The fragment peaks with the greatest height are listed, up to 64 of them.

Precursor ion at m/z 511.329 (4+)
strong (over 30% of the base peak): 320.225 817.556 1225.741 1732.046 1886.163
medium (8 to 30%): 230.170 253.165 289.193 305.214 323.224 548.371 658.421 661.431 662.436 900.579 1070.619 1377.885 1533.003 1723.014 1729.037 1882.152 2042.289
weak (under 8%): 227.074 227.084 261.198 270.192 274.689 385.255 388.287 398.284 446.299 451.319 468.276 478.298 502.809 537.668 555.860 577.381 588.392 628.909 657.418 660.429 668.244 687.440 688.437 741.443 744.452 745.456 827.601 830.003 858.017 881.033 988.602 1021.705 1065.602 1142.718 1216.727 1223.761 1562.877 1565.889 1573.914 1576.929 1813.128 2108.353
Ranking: {"[TMTpro]-YK[TMTpro]PLDLRPK[TMTpro]": 0.99}
Modified residues: a TMTpro tag on the N-terminus, a TMTpro tag on K2 and a TMTpro tag on K9
Chemical formula: C77[13C]21H163N17[15N]6O22
Calculated mass: 2041.2870 Da
Bond coverage: 6 of 8
Precursor neutral mass: 2041.287 Da
Order not fixed by the main ion series: P3-L4, L6-R7
Ion assignments: 274.689 y2^2+, 305.214 whole tag, 451.319 y1, 468.276 b1, 548.371 y2, 555.860 b4^2+, 687.440 y3-NH3, 817.556 y4, 900.579 b2, 1142.718 y7, 1225.741 b5, 2042.289 precursor

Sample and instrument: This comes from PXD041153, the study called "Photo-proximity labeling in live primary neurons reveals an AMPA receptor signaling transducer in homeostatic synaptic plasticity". Species of origin: Rattus norvegicus. Sample details: material: primary neurons. Proteolysis was carried out with trypsin. Mass spectrometer used: Orbitrap Exploris 480. Fragment m/z values are singly charged equivalents where a charge could be assigned, and as recorded otherwise.